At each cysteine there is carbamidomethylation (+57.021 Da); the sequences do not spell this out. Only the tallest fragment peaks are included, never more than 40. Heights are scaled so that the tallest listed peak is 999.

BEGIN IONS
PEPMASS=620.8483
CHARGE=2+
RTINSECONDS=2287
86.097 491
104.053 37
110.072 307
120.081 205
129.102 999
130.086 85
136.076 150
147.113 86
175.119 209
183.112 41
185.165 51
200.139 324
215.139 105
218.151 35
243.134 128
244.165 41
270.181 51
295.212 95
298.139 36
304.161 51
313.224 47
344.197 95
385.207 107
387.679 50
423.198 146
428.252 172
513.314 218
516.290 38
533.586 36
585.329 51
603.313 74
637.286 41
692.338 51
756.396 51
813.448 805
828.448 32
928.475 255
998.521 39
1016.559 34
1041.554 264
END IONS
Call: AKLDPLGLEQ[Deamidated]R
Confidence in the match: almost certain
Lower-ranked matches: nothing close
Modifications: deamidation on Q10
Calculated monoisotopic mass: 1239.6823 Da
Precursor mass error: -0.2 ppm
Bond coverage: 7 of 10
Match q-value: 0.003
Observed mass: 1239.682 Da
Residues the ladder does not order: P5-L6, G7-E9
Annotated peaks: 813.448 (y7+); 86.097 (L/I immonium); 200.139 (b2+); 1041.554 (y9+); 928.475 (y8+); 175.119 (y1+); 428.252 (b4+); 243.134 (int. LE); 215.139 (int. LE-CO); 295.212 (b3-H2O+); 603.313 (y5+); 585.329 (y10++); 304.161 (y2+); 313.224 (b3+); 183.112 (b2-NH3+)

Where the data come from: The digesting enzyme was trypsin. Spectrometer: Q Exactive HF.